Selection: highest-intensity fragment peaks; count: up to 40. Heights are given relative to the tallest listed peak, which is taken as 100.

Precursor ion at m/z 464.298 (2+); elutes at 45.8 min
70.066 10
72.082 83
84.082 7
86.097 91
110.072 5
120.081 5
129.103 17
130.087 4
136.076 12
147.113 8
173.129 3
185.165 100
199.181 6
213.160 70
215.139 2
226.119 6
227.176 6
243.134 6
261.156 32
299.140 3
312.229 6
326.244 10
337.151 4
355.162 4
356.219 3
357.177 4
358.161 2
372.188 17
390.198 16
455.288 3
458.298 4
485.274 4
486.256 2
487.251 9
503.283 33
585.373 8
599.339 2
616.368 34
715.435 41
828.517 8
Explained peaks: y1 +K at 147.11 | y2 +N at 261.16 | y3 +E at 390.20 | y4 +L at 503.28 | y5 +L at 616.37 | y6 +V at 715.44 | y7 +L at 828.52 | b2 +VL at 213.16 | b3 +V at 312.23 | y1-H2O at 129.10 | y1-NH3 at 130.09 | y3-H2O at 372.19 | y4-H2O at 485.27 | y4-NH3 at 486.26 | y5-NH3 at 599.34 | a2 at 185.17 | prec-H2O^2 at 455.29 | internal-LL-CO at 199.18 | internal-LE-CO at 215.14 | internal-LL at 227.18 | internal-LE at 243.13 | internal-LVL at 326.24 | internal-LLE at 356.22 | internal-LEN at 357.18 | immonium V at 72.08 | immonium K-NH3 at 84.08 | immonium L/I at 86.10
Rank 1: VLVLLENK
Match probability: 0.99
Modifications: none
Formula: C43H78N10O12
Calculated monoisotopic mass: 926.5801 Da
Share of listed intensity explained: 89%
Cleavages seen: 7 of 7
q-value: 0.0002
Measured neutral mass: 926.581 Da
Order not fixed by the main ion series: none

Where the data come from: Sample details: organism: Treponema phagedenis; material: cell pellet. The enzyme used for digestion was trypsin. Recorded on Q Exactive.